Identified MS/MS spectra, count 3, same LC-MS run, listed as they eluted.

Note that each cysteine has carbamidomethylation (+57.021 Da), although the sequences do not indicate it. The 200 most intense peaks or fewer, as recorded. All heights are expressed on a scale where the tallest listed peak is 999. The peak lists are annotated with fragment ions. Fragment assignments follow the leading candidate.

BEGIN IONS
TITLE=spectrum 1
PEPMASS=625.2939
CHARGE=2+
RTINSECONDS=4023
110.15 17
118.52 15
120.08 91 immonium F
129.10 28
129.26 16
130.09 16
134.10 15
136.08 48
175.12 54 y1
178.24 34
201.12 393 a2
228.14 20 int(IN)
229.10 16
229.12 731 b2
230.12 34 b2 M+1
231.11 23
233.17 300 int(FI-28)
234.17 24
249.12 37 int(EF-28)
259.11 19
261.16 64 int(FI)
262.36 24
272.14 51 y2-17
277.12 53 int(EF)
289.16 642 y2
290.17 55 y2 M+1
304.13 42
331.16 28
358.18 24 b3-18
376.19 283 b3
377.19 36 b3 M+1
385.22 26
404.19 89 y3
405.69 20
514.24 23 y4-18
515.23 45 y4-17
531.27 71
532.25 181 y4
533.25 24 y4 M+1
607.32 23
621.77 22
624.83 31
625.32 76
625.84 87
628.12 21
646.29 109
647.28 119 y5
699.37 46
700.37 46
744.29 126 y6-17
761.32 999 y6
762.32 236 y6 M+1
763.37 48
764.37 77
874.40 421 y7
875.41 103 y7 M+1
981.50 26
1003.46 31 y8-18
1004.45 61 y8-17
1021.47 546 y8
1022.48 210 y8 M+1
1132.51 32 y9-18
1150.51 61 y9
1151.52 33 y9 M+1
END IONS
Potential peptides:
  VEFINDQN(+0.98)NR 99%
Modified residues: deamidation on N8; Calculated monoisotopic mass: 1248.5735 Da; Share of listed intensity explained: 85%; Protein match: Small ribosomal subunit protein eS28 (rps-28, Q95Y04); Precursor neutral mass: 1248.573 Da

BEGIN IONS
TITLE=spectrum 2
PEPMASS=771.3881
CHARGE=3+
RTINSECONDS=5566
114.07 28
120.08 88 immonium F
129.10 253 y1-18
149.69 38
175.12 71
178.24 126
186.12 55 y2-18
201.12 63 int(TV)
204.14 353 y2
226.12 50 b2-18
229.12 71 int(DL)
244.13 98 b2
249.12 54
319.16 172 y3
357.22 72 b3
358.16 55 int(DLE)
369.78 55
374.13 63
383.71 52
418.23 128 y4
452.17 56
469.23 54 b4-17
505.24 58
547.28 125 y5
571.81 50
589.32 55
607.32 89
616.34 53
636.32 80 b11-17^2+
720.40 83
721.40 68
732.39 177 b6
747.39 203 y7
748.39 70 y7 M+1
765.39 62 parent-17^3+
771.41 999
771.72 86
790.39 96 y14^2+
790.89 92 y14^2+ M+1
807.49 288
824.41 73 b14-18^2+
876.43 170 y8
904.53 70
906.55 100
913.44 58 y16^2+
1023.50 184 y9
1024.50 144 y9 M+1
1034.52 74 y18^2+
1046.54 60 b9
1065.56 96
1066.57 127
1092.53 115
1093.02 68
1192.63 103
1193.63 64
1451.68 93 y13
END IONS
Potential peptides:
  KDLEFVKGENQFETVEVDGK via the M+1 peak 99%
Modified residues: none; Calculated monoisotopic mass: 2310.1380 Da; Share of listed intensity explained: 51%; Protein match: Elongation factor 2 (eef-2, P29691); Precursor neutral mass: 2311.142 Da (M+1 peak)

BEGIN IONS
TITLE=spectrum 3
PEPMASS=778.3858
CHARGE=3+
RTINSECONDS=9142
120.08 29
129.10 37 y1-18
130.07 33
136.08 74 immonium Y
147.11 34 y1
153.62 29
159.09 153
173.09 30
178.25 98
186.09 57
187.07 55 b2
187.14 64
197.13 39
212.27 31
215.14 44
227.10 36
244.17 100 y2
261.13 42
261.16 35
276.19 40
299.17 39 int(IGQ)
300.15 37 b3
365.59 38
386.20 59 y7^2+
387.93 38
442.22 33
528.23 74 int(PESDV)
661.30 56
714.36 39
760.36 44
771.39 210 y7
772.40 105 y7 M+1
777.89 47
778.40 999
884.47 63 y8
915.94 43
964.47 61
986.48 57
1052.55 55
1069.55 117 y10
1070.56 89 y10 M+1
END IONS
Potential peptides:
  DAIEMANEYLIGQLPESDVPK via the M+1 peak 90%
Modified residues: none; Calculated monoisotopic mass: 2331.1304 Da; Share of listed intensity explained: 32%; Protein match: Cytochrome b5 heme-binding domain-containing protein (cytb-5.2, O01816); Precursor neutral mass: 2332.136 Da (M+1 peak)

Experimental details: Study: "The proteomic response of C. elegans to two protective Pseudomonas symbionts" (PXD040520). Taxon: Caenorhabditis elegans. Conditions of this sample: material: whole body; genotype: wild type; treatment: Escherichia coli OP50 (control); time: 12 h post L4 (young adult); medium: peptone-free medium plates. Proteolysis: trypsin. Data were collected with HCD fragmentation on Orbitrap Fusion Lumos.